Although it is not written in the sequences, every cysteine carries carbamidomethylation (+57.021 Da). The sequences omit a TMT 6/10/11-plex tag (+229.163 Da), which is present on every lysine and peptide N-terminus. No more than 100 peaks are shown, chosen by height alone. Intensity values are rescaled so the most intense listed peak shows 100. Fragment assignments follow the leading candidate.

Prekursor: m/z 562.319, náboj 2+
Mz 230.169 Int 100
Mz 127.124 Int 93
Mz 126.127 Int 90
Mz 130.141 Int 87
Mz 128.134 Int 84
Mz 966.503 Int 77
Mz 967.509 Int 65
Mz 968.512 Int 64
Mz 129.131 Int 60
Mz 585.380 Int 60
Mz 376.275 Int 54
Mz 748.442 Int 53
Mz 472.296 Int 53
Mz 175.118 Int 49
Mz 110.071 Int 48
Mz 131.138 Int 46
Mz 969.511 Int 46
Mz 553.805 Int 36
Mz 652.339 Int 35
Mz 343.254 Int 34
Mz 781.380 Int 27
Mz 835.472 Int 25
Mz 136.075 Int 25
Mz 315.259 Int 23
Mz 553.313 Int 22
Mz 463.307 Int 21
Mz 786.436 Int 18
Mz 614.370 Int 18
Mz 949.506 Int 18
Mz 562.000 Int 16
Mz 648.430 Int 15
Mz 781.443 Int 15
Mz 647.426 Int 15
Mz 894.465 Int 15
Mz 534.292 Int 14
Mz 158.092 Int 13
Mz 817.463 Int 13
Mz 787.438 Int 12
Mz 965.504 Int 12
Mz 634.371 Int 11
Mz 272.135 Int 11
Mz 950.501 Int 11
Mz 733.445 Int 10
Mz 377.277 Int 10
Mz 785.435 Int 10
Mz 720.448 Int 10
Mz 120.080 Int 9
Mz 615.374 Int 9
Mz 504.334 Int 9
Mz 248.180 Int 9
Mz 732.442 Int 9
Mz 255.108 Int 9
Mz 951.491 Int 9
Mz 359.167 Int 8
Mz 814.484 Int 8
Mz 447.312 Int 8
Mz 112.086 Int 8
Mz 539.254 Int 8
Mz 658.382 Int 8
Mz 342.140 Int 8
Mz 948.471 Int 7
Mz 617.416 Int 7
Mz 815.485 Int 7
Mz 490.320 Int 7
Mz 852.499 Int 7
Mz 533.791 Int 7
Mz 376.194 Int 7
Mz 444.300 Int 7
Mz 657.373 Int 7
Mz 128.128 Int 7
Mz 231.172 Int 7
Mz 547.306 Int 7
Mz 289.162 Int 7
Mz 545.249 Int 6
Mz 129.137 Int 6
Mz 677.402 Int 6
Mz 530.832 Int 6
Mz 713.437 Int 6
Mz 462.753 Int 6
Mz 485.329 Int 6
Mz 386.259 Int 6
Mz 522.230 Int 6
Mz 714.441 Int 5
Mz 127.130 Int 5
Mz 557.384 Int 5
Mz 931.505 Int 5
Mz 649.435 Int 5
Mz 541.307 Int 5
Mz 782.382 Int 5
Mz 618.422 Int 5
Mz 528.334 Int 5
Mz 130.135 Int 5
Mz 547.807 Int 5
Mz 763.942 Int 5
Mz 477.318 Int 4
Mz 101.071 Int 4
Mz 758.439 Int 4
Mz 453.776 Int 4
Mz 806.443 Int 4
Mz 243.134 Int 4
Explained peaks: 175.118 (y1) | 289.162 (y2) | 376.194 (y3) | 539.254 (y4) | 652.339 (y5) | 781.380 (y6) | 343.254 (b1) | 472.296 (b2) | 585.380 (b3) | 748.442 (b4) | 835.472 (b5) | 158.092 (y1-NH3) | 272.135 (y2-NH3) | 359.167 (y3-NH3) | 522.230 (y4-NH3) | 817.463 (b5-H2O) | 931.505 (b6-H2O) | 315.259 (a1) | 444.300 (a2) | 557.384 (a3) | 720.448 (a4) | 553.313 (p-H2O²⁺) | 553.805 (p-NH3²⁺) | 243.134 (int(EL)) | 112.086 (Imm-R-NH3) | 136.075 (Imm-Y) | 230.169 (intact tag) | 126.127 (tag reporter) | 127.124 (tag reporter) | 127.130 (tag reporter) | 128.128 (tag reporter) | 128.134 (tag reporter) | 129.131 (tag reporter) | 129.137 (tag reporter) | 130.135 (tag reporter) | 130.141 (tag reporter) | 131.138 (tag reporter) | 231.172 (intact tag+i) | 782.382 (y6+i)
Candidate: LELYSNR
Reliability: very strong, 99%
Mods: only the fixed ones; Chemical formula: C47[13C]4H83N12[15N]O15; Theoretical neutral mass: 1122.6236 Da; Cleavages seen: 6 of 6; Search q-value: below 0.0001; From protein: Transmembrane 9 superfamily member (TM9SF4, A0ABI7ZKG9); Location: 244-250; Organism: Felis catus; Precursor neutral mass: 1122.623 Da; Order not fixed by the main ion series: none

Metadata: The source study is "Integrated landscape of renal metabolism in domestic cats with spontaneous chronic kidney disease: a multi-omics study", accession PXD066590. The sample was obtained from Felis catus. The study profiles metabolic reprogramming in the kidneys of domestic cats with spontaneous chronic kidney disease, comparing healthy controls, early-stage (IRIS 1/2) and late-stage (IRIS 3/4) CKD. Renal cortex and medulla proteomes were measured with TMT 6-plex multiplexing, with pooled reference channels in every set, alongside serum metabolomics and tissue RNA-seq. The peptides come from proteins digested with trypsin. Acquisition was done on Orbitrap Fusion Lumos.